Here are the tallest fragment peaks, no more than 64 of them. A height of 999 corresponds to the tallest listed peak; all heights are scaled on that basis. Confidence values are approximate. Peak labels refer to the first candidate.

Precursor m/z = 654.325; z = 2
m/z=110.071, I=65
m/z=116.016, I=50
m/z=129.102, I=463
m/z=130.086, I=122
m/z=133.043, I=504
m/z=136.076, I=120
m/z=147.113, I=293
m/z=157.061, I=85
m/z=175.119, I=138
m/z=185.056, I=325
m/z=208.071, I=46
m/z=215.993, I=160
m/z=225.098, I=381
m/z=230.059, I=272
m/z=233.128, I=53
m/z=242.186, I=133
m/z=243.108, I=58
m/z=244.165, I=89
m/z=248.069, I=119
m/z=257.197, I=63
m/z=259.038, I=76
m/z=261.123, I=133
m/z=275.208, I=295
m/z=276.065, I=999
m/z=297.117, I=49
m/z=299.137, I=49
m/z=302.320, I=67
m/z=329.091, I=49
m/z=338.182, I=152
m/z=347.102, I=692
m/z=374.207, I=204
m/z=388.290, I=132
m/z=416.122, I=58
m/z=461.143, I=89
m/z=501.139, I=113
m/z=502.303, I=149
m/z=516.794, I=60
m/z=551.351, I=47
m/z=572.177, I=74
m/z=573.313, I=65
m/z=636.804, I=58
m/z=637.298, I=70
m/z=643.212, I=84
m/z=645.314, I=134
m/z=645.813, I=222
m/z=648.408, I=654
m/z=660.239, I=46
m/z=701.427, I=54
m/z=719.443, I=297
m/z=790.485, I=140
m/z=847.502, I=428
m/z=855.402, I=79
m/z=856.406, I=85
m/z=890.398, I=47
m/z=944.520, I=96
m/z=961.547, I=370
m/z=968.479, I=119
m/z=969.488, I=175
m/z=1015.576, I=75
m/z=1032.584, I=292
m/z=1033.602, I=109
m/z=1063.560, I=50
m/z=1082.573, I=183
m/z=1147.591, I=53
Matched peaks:
147.113 y1
275.208 y2
388.290 y3
551.351 y4
648.408 y5
719.443 y6
790.485 y7
847.502 y8
961.547 y9
1032.584 y10
516.794 y10²⁺
276.065 b2
347.102 b3
461.143 b4
660.239 b7
129.102 y1-H2O
130.086 y1-NH3
257.197 y2-H2O
944.520 y9-NH3
329.091 b3-H2O
501.139 b5-NH3
572.177 b6-NH3
643.212 b7-NH3
133.043 a1
248.069 a2
645.314 p-H2O²⁺
645.813 p-NH3²⁺
233.128 int PY-CO
242.186 int LK
243.108 int ANG
261.123 int PY
374.207 int PYL
502.303 int PYLK
136.076 Imm-Y
Proposed peptide: C(cam)DANGAAPYLKK
Confidence in the match: 99%
Elemental formula: C56H90N16O18S
Calculated monoisotopic mass: 1306.6340 Da
Matched intensity: 70%
Bond coverage: 10 of 11
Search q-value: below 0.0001
Precursor neutral mass: 1306.635 Da
Order taken from the database: C1-D2

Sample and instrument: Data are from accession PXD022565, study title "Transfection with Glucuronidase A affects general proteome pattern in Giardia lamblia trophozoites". Taxon: Giardia duodenalis assemblage B. Experimental condition: strain: WBC6; material: trophozoites; genotype: wild type (untransfected); medium: modified TYI-S-33. Enzyme used for proteolysis: trypsin. Acquired on Q Exactive HF with HCD.